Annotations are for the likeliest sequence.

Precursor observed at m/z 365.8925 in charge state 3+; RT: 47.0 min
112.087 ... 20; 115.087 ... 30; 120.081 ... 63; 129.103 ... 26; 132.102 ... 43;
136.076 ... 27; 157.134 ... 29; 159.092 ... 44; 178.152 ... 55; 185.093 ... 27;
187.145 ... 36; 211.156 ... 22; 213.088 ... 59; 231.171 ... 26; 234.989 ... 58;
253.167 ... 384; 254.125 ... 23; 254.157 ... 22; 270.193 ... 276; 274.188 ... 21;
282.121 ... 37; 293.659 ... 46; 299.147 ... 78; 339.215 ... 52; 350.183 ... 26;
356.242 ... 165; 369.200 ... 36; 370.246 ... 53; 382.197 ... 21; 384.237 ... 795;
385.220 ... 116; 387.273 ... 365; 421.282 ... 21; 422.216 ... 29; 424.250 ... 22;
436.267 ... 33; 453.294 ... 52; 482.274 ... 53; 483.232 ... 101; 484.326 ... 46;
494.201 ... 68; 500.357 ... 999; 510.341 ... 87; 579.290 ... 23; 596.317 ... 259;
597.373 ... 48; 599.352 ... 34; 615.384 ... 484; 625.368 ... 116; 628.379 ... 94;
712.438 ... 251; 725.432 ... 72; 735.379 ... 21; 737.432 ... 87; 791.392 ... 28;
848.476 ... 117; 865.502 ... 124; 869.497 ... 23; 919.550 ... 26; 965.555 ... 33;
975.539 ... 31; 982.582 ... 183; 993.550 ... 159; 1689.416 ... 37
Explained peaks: y1+ at 132.102, y2+ at 231.171, y3+ at 387.273, y4+ at 500.357, y5+ at 615.384, y6+ at 712.438, y8+ at 982.582, b2+ at 270.193, b3+ at 384.237, b5+ at 596.317, b7+ at 865.502, y3-NH3+ at 370.246, y5-H2O+ at 597.373, y8-NH3+ at 965.555, b2-NH3+ at 253.167, b5-NH3+ at 579.290, b7-NH3+ at 848.476, b7-H2O++ at 424.250, a3+ at 356.242, int. PD-CO at 185.093, int. PD at 213.088, int. DIR at 385.220, int. PDIR at 482.274, int. RNPD at 483.232, imm(R-NH3) at 112.087
Peptide: LRNPDIRVL, probability 0.99
Modified residues: none
Matched intensity: 73%
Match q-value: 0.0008
Protein match: WD repeat-containing protein 48 (WDR48, Q8TAF3)
Protein positions: 281-289
Precursor neutral mass: 1094.656 Da
Order not fixed by the main ion series: none

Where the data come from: The sample under study is from Homo sapiens. Experimental condition: strain: ECN90 beta-cell line; material: pancreatic beta cells; treatment: interferon-alpha; fraction: even HPLC fractions pool. Protease digestion: not performed. Instrument | Q Exactive HF.